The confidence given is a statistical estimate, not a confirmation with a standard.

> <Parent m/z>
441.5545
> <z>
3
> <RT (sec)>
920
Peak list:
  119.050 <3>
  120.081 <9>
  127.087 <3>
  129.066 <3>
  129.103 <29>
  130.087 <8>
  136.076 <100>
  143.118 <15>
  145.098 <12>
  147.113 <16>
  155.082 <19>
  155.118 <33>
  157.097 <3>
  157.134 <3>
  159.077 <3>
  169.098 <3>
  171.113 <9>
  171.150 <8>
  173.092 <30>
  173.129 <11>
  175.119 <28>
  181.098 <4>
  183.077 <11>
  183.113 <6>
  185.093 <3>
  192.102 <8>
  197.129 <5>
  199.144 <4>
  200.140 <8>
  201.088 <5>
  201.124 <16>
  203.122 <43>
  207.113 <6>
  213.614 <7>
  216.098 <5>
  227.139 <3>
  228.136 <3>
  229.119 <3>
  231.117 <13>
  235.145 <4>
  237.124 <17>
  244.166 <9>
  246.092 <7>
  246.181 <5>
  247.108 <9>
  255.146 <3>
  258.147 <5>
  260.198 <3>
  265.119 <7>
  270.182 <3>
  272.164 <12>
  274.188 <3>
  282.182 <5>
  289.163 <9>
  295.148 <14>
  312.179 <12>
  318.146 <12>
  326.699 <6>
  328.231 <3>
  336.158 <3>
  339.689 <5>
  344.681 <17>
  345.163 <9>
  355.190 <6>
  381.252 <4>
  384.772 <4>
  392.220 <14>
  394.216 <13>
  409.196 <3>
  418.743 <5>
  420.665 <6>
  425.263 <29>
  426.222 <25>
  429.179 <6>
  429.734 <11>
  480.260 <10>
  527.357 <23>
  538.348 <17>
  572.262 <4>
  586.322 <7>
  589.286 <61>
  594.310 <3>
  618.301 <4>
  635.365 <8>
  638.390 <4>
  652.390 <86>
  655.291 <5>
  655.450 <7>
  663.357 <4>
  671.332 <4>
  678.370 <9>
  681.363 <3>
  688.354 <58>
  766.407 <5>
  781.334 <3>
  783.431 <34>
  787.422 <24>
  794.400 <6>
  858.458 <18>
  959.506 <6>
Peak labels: {"y1 +R": 175.12, "y2 +N": 289.16, "y3 +H": 426.22, "y3(2+)": 213.61, "y4 +Y": 589.29, "y4(2+)": 295.15, "y5 +V": 688.35, "y5(2+)": 344.68, "y6 +V": 787.42, "y6(2+)": 394.22, "y7 +A": 858.46, "y7(2+)": 429.73, "y8 +T": 959.51, "y8(2+)": 480.26, "b2 +EA": 201.09, "y3-NH3": 409.20, "y4-NH3": 572.26, "y5-NH3": 671.33, "b2-H2O": 183.08, "a2": 173.09, "a3": 336.16, "internal-AVV": 270.18, "internal-TAV": 272.16, "imm. Y": 136.08}
Assignment: EAYTAVVYHNR
Estimated probability: 99%
Modified residues: none; Formula: C59H87N17O18; Calculated monoisotopic mass: 1321.6415 Da; Error: +0.1 ppm; Explained intensity: 39%; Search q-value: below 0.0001; Source protein: Dedicator of cytokinesis protein 7 (DOCK7, Q96N67); Species: Homo sapiens; Precursor neutral mass: 1321.642 Da

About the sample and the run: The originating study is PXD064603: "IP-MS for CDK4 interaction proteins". Origin (species): Homo sapiens. Conditions of this sample: strain: HEK-293T; material: cells; genotype: Flag empty vector; treatment: anti-Flag immunoprecipitation; time: 48 h after transfection; extract: Flag M2-agarose pull-down, SDS-PAGE. Proteins were subjected to digestion with trypsin. The fragmentation method was HCD, and the measurements were made on Orbitrap Fusion Lumos.